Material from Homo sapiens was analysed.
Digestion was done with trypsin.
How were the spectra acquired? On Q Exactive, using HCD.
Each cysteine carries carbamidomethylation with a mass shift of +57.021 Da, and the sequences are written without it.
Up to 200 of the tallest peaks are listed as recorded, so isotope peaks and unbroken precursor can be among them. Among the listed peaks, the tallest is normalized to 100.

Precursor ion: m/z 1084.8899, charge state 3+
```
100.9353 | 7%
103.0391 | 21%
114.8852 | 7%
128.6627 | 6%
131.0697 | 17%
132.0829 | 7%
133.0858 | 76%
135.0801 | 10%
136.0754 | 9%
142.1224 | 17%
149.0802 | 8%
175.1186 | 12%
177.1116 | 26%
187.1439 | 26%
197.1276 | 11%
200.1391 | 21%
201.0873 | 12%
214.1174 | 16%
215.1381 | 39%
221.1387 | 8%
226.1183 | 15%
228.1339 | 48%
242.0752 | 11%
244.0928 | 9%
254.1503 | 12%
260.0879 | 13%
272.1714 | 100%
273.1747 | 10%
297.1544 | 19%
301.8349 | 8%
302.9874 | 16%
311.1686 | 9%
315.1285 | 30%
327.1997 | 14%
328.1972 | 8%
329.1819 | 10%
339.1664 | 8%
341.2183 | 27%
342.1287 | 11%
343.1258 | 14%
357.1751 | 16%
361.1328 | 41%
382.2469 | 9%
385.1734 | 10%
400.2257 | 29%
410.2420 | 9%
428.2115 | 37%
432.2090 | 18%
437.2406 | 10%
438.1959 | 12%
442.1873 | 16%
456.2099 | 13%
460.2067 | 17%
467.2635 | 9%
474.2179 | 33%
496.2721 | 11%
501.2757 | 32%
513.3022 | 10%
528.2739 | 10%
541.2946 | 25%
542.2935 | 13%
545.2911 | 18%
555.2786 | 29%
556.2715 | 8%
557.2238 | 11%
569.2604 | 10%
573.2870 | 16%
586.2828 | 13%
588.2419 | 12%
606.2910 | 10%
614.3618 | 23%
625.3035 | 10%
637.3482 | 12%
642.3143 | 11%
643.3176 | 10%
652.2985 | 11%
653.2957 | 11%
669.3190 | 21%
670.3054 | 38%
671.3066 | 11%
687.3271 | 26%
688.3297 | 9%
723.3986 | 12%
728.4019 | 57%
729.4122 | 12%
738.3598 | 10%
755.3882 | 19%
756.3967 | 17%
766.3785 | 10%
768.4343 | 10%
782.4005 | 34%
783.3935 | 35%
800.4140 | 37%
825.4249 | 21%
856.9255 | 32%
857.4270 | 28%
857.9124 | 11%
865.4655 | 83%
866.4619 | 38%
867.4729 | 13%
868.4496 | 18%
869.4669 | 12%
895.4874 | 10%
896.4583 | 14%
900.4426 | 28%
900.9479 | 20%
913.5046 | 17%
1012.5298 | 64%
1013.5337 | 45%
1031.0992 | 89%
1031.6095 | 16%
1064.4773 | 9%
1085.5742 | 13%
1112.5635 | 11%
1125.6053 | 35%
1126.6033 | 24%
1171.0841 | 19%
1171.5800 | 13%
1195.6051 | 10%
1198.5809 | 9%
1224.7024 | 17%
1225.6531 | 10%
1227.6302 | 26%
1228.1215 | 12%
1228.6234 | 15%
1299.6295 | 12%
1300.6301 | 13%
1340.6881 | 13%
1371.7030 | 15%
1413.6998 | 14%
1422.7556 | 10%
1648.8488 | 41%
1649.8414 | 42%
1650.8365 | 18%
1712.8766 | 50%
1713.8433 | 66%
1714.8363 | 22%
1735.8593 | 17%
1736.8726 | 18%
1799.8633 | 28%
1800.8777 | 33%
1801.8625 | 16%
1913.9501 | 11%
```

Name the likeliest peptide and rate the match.
LTGSDVNLLAENLLSPEDM(+15.99)VLFHNLTQPR (prob. 99%)

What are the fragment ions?
175.1186 y1
187.1439 a2
197.1276 b2-H2O
200.1391 int NL-CO
201.0873 int AE
214.1174 int VN
215.1381 b2
226.1183 int QP
228.1339 int NL
242.0752 int GSD-H2O
244.0928 int EN
254.1503 b3-H2O
260.0879 int GSD
272.1714 y2
273.1747 y2 iso1
311.1686 int NLT-H2O
315.1285 int AEN
327.1997 int VNL
329.1819 int NLT
339.1664 int ENL-H2O
341.2183 int NLL
342.1287 int PED
357.1751 int ENL
361.1328 int TGSD
400.2257 y3
428.2115 int LAEN
456.2099 b5-H2O
474.2179 b5
501.2757 y4
545.2911 a6
555.2786 b6-H2O
573.2870 b6
614.3618 y5
669.3190 b7-H2O
670.3054 b7-NH3
671.3066 b7-NH3 iso1
687.3271 b7
688.3297 b7 iso1
728.4019 y6
782.4005 b8-H2O
783.3935 b8-NH3
800.4140 b8
856.9255 y14^2
857.4270 y14^2 iso1
865.4655 y7
866.4619 y7 iso1
867.4729 y7 iso2
895.4874 b9-H2O
896.4583 b9-NH3
900.4426 y15^2
900.9479 y15^2 iso1
913.5046 b9
1012.5298 y8
1013.5337 y8 iso1
1125.6053 y9
1126.6033 y9 iso1
1224.7024 y10
1227.6302 b12
1228.6234 b12 iso1
1340.6881 b13
1371.7030 y11
1422.7556 y12-CH4SO
1648.8488 y14-CH4SO
1649.8414 y14-CH4SO iso1
1650.8365 y14-CH4SO iso2
1712.8766 y14
1799.8633 y15
1800.8777 y15 iso1

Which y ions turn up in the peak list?
y1, y2, y3, y4, y5, y6, y7, y8, y9, y10, y11, y14 and y15.

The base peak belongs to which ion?
At m/z 272.1714: y2, corresponding to the last 2 residues (PR), charge 1+.

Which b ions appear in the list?
b2, b5, b6, b7, b8, b9, b12 and b13.

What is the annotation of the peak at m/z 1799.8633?
What appears at m/z 1799.8633 is y15, namely the last 15 residues (SPEDMVLFHNLTQPR), charge 1+.